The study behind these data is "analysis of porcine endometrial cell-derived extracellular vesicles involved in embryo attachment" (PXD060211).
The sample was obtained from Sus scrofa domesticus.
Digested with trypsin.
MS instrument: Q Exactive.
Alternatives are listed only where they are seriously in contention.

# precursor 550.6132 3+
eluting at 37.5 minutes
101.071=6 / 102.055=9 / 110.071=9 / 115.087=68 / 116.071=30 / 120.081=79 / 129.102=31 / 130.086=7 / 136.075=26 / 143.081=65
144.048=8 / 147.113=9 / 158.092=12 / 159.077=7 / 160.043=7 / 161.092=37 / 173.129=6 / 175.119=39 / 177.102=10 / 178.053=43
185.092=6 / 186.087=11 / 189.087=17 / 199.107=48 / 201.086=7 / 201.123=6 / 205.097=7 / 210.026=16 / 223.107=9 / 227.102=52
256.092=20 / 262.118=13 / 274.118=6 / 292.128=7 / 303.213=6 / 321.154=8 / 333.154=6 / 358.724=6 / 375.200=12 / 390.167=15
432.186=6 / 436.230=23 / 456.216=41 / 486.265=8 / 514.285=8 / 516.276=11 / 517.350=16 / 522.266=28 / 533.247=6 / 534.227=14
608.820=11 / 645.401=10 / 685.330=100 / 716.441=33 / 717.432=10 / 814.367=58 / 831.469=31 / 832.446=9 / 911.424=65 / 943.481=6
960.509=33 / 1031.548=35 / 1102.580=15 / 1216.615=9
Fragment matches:
m/z 147.113: y1 +K
m/z 303.213: y2 +R
m/z 517.350: y4 +TL
m/z 645.401: y5 +Q
m/z 716.441: y6 +A
m/z 358.724: y6 2+
m/z 831.469: y7 +D
m/z 960.509: y8 +E
m/z 1031.548: y9 +A
m/z 516.276: y9 2+
m/z 1102.580: y10 +A
m/z 1216.615: y11 +N
m/z 608.820: y11 2+
m/z 143.081: b2 +AA
m/z 129.102: y1-H2O
m/z 130.086: y1-NH3
m/z 943.481: y8-NH3
m/z 115.087: a2
m/z 274.118: internal-SGF-H2O
m/z 292.128: internal-SGF
m/z 333.154: internal-FNA
m/z 101.071: Q immonium
m/z 102.055: E immonium
m/z 120.081: F immonium
Top candidate: AASGFNAAEDAQTLRK - confident, 99%
Modified residues: none
Formula: C69H112N22O25
Mass error: +0.5 ppm
Share of listed intensity explained: 38%
Bonds covered: 11 of 15
Order not shown by the fragments: S3-F5, T13-L14